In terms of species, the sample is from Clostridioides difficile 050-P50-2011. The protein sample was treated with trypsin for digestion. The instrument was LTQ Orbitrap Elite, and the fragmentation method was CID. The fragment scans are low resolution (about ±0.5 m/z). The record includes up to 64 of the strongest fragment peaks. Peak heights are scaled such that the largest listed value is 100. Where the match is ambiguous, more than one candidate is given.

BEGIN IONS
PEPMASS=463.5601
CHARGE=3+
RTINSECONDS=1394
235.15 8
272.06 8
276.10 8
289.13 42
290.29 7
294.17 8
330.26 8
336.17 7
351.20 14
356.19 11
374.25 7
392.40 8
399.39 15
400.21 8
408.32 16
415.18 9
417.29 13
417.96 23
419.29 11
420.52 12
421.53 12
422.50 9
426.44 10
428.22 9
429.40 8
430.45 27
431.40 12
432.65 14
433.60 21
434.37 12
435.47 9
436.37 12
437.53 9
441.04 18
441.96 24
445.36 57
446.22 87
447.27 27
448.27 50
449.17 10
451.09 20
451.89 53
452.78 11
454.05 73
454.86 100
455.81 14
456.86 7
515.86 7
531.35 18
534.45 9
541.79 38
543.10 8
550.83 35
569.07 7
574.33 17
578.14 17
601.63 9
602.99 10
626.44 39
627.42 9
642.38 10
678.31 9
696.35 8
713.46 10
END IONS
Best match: HPSGAVEHLGDNR
Conf.: very strong, 98%
Modifications: none; Formula: C57H89N21O20; Precursor error: -0.6 ppm; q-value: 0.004
Ions assigned: 235.15 b2, 272.06 y2-NH3, 289.13 y2, 294.17 a3, 356.19 y6(2+), 408.32 b8(2+), 534.45 y10(2+), 541.79 b11-H2O(2+), 550.83 b11(2+), 574.33 y5, 626.44 y12(2+), 678.31 b7